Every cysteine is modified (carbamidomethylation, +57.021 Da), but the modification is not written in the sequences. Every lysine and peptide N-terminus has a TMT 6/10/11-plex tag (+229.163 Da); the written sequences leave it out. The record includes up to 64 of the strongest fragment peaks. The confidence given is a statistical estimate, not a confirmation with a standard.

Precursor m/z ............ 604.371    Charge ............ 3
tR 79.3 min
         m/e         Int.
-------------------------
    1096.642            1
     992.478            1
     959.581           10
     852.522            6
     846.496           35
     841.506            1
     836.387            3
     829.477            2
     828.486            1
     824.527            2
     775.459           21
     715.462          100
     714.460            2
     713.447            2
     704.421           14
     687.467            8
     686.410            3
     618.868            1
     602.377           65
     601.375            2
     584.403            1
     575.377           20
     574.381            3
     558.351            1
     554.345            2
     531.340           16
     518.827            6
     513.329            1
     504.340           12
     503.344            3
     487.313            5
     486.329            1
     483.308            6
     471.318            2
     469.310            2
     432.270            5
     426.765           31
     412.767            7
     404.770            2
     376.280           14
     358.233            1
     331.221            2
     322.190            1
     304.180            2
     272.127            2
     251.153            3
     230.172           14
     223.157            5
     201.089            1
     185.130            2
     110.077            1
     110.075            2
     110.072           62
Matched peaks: 376.280 y1, 504.340 y2, 575.377 y3, 704.421 y4, 775.459 y5, 846.496 y6, 959.581 y7, 1096.642 y8, 331.221 b1, 432.270 b2, 531.340 b3, 602.377 b4, 715.462 b5, 852.522 b6, 426.765 b6^2, 483.308 b7^2, 518.827 b8^2, 554.345 b9^2, 618.868 b10^2, 486.329 y2-H2O, 487.313 y2-NH3, 558.351 y3-NH3, 686.410 y4-H2O, 828.486 y6-H2O, 829.477 y6-NH3, 513.329 b3-H2O, 503.344 a3, 574.381 a4, 687.467 a5, 824.527 a6, 185.130 internal AL, 201.089 internal AE, 223.157 internal LH-CO, 251.153 internal LH, 272.127 internal AAE, 322.190 internal ALH, 110.072 imm(H), 230.172 tag ion
Best candidate: TTVALHIAAEAQK - confident
PTMs: only the fixed ones; Formula: C75[13C]8H141N19[15N]2O23; Theoretical neutral mass: 1810.0718 Da; Share of listed intensity explained: 94%; Bonds covered: 12 of 12; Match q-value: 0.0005; Source protein: Protein RecA (recA, B8G068); Location: 74-86; Organism: Desulfitobacterium hafniense; Neutral mass: 1810.091 Da; Order not fixed by the main ion series: none

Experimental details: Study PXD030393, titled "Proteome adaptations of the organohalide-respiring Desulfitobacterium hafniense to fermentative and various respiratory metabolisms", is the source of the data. Sample species: Desulfitobacterium hafniense DCB-2. Conditions of this sample: strain: DCB-2; material: cells; extract: OFF-Gel peptide fraction; fraction: 09. Enzyme: trypsin. Spectra were acquired by HCD fragmentation; the instrument was Orbitrap Fusion Lumos.